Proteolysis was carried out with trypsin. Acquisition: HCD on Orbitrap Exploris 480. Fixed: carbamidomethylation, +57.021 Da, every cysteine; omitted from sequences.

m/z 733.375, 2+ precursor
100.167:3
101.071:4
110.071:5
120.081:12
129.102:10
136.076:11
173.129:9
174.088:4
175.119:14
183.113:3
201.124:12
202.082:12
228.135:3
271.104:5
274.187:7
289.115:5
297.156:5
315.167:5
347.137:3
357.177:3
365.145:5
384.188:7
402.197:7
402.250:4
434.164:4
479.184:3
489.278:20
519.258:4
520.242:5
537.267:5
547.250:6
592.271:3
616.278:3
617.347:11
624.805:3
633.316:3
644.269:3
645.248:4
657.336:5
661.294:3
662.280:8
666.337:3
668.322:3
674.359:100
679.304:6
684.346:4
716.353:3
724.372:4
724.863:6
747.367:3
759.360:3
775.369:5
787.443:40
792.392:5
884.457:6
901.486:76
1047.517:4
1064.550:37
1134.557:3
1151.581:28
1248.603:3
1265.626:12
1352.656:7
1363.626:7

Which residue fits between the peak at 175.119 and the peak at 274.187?
The interval measures 99.068 and matches valine (V), residue mass 99.068.

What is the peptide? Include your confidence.
LSNSYNLGQSQVR
Confidence: 99%
Next best: none found

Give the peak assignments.
101.071 [immonium Q]; 136.076 [immonium Y]; 173.129 [a2]; 174.088 [internal-SN-CO]; 175.119 [y1]; 183.113 [b2-H2O]; 201.124 [b2]; 202.082 [internal-SN]; 228.135 [internal-NL]; 271.104 [internal-SNS-H2O]; 274.187 [y2]; 289.115 [internal-SNS]; 297.156 [b3-H2O]; 315.167 [b3]; 347.137 [internal-NSY-H2O]; 365.145 [internal-NSY]; 384.188 [b4-H2O]; 402.197 [b4]; 402.250 [y3]; 489.278 [y4]; 547.250 [b5-H2O]; 624.805 [y11-NH3^2]; 633.316 [y11^2]; 657.336 [y6-NH3]; 661.294 [b6-H2O]; 662.280 [b6-NH3]; 668.322 [y12-NH3^2]; 674.359 [y6]; 679.304 [b6]; 724.372 [p-H2O^2]; 724.863 [p-NH3^2]; 775.369 [b7-NH3]; 787.443 [y7]; 792.392 [b7]; 884.457 [y8-NH3]; 901.486 [y8]; 1047.517 [y9-NH3]; 1064.550 [y9]; 1134.557 [y10-NH3]; 1151.581 [y10]; 1248.603 [y11-NH3]; 1265.626 [y11]; 1352.656 [y12]